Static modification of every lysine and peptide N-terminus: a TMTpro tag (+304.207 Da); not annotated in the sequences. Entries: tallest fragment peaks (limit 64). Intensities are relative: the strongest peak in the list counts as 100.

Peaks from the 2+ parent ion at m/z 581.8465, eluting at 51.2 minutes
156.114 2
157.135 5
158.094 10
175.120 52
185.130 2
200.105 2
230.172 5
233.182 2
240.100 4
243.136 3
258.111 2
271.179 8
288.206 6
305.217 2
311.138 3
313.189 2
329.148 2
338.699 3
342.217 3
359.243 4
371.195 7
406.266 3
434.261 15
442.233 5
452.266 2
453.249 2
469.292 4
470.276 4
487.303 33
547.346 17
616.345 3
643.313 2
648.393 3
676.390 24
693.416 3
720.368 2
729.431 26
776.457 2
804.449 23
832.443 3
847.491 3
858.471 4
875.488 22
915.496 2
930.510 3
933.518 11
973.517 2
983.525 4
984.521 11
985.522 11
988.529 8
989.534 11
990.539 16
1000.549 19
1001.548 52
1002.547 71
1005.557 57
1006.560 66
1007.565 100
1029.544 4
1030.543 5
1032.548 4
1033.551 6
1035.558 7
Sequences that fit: {"ELEQALR": "55%", "ELEQAIR": "40%"}
These differ only by I and L, which have the same mass.
Precursor neutral mass: 1161.678 Da
Ions assigned (best match): y1-NH3 158.09, y1 175.12, y2-NH3 271.18, y2 288.21, cleaved tag 305.22, int(EQA-H2O) 311.14, int(QAL) 313.19, int(EQA) 329.15, y3-NH3 342.22, y3 359.24, int(LEQ) 371.20, a1 406.27, b1 434.26, int(LEQA) 442.23, y4-H2O 469.29, y4-NH3 470.28, y4 487.30, b2 547.35, y5 616.35, a3 648.39, b3 676.39, y6 729.43, a4 776.46, b4 804.45, a5 847.49, b5 875.49

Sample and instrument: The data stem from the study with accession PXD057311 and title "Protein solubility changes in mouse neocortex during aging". Source species: Mus musculus. The study examines how protein solubility changes in mouse neocortex during aging, profiling the insoluble proteome (insolubilome) as a readout of proteostasis. Neocortex tissue fractions from mice of different ages were labelled with 18-plex TMT, pooled and fractionated, so every run contains all conditions. Conditions of this sample: run type: fraction series; material: neocortex; fraction: basic pH fraction 42. The digest was prepared with trypsin. Fragmentation was carried out by HCD, with Orbitrap Exploris 480 as the instrument.